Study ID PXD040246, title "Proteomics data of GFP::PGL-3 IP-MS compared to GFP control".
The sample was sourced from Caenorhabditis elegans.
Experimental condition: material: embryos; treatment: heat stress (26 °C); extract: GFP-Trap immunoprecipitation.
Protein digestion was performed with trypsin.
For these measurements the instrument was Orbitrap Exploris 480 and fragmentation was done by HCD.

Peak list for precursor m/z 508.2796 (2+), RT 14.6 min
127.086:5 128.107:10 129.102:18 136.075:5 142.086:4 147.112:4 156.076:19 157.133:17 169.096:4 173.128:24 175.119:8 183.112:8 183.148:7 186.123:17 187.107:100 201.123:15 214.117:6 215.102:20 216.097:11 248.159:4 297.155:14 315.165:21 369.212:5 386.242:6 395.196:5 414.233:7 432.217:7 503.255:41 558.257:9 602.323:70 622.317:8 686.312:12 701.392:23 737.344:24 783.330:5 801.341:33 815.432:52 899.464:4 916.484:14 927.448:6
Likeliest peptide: VTNVVAQER - secure
PTMs: none | Explained intensity: 50% | Bond coverage: 7 of 8 | Source protein: Anaphase-promoting complex subunit 1 (mat-2, O18191) | Location: 336-344 | Organism: Caenorhabditis elegans | Measured neutral mass: 1014.545 Da
Explained peaks:
173.128  a2
175.119  y1
183.112  b2-H2O
186.123  internal NV-CO
201.123  b2
214.117  internal NV
216.097  internal TN
297.155  b3-H2O
315.165  b3
414.233  b4
432.217  y3
503.255  y4
602.323  y5
701.392  y6
815.432  y7
916.484  y8